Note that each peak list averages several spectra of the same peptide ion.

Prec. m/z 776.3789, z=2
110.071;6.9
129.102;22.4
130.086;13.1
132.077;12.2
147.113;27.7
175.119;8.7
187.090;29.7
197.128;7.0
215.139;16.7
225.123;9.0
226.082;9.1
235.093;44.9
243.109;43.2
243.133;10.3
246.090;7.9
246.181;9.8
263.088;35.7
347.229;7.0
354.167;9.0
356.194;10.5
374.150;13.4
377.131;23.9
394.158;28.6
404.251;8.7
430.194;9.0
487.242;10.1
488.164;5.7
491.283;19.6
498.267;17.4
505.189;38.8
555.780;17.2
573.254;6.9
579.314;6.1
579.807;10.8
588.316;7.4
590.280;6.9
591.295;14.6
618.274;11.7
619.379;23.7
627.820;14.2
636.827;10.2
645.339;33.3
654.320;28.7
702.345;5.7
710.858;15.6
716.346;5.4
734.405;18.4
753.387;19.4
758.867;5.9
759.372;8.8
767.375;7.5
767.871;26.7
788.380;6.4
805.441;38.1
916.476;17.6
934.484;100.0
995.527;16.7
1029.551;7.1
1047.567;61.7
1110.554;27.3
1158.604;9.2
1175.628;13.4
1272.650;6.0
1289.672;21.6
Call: MMNQIEADKSGTVK
Match confidence: 99%
Modified residues: none
Cleavages seen: 13 of 13
Species: Escherichia coli
Residues whose order the peaks leave open: none
Matched peaks: y9 at 934.484, y10 at 1047.567, a2 at 235.093, internal NQ at 243.109, b4 at 505.189, y8 at 805.441, b2 at 263.088, y12 2+ at 645.339, y1 at 147.113, precursor-NH3 2+ at 767.871, b3 at 377.131, y6 at 619.379, y1-H2O at 129.102, y12 at 1289.672, y5 at 491.283, y7 at 734.405, y9-H2O at 916.476, internal IE-CO at 215.139, y13 2+ at 710.858, internal MNQ at 374.150, y11 at 1175.628, y1-NH3 at 130.086, b5 at 618.274, y11-NH3 2+ at 579.807, internal NQI at 356.194, internal IE at 243.133, y12-NH3 2+ at 636.827, y2 at 246.181, y11-NH3 at 1158.604, internal IE-H2O at 225.123, y4 at 404.251, internal MN at 246.090, precursor-H2O 2+ at 767.375, y11 2+ at 588.316, y10-H2O at 1029.551, y3 at 347.229, a5 at 590.280, y11-H2O 2+ at 579.314, y12-NH3 at 1272.650, b4-NH3 at 488.164, y13-NH3 2+ at 702.345

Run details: Organism of origin: Escherichia coli. Fragmentation was carried out by HCD.